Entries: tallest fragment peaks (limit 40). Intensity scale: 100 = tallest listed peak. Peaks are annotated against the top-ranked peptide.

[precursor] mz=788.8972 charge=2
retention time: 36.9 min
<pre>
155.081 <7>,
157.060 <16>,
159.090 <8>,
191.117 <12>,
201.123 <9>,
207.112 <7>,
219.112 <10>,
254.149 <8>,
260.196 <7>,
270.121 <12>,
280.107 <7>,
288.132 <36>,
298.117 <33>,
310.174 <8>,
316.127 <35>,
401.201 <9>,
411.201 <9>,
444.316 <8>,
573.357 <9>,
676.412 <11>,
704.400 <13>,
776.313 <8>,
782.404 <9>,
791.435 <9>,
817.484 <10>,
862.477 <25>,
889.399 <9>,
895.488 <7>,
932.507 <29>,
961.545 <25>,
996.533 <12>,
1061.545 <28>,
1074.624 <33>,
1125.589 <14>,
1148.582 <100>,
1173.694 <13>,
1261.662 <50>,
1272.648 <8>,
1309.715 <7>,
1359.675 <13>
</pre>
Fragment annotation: [(159.090, "imm. W"), (201.123, "internal IS"), (260.196, "y2"), (288.132, "a2"), (298.117, "b2-H2O"), (316.127, "b2"), (411.201, "b3-H2O"), (444.316, "y4"), (573.357, "y5"), (704.400, "y6"), (817.484, "y7"), (932.507, "y8"), (1061.545, "y9"), (1148.582, "y10"), (1261.662, "y11")]
Candidate: EWISEDLMEALLK - very high, 99%
PTMs: none
Precursor error: -3.5 ppm
Bond coverage: 9 of 12
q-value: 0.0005

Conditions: The sample material stems from Arabidopsis thaliana. The digestion used trypsin.